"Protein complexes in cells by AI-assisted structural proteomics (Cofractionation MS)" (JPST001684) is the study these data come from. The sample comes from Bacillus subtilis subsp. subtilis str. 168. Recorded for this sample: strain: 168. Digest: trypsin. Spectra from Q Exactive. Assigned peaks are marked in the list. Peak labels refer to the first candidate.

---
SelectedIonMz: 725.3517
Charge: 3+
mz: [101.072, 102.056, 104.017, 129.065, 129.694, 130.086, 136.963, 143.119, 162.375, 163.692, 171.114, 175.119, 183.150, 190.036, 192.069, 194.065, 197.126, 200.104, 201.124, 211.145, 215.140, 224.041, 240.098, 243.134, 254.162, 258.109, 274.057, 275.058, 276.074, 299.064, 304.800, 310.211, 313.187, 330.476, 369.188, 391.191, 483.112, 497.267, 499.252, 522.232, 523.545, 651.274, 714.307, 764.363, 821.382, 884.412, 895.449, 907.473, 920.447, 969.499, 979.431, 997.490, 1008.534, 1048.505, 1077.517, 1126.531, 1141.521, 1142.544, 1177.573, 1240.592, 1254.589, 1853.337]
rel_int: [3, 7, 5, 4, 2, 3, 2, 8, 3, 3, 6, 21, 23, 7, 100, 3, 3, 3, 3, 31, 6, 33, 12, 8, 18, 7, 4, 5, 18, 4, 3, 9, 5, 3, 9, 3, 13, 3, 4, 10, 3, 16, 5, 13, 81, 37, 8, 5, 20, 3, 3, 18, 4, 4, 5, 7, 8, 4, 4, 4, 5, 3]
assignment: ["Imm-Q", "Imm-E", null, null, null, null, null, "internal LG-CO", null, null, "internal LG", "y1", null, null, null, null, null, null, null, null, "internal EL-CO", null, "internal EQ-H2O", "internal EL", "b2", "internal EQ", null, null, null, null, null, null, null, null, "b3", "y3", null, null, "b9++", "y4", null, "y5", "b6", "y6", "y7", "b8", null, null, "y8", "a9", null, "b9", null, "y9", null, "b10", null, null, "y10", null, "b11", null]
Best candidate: RPN[+0.9840]TDELGLEQVGIEMTDR
Confidence: very strong
Modified residues: deamidation on N3
Molecular formula: C89H148N26O35S
Precursor mass error: +0.5 ppm
Bond coverage: 13 of 18
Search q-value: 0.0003
Protein match: Dihydrolipoyl dehydrogenase (pdhD, P21880)
Species: Bacillus subtilis
Observed mass: 2173.033 Da
Order not fixed by the main ion series: R1-P2, T4-E6, L7-G8, T17-D18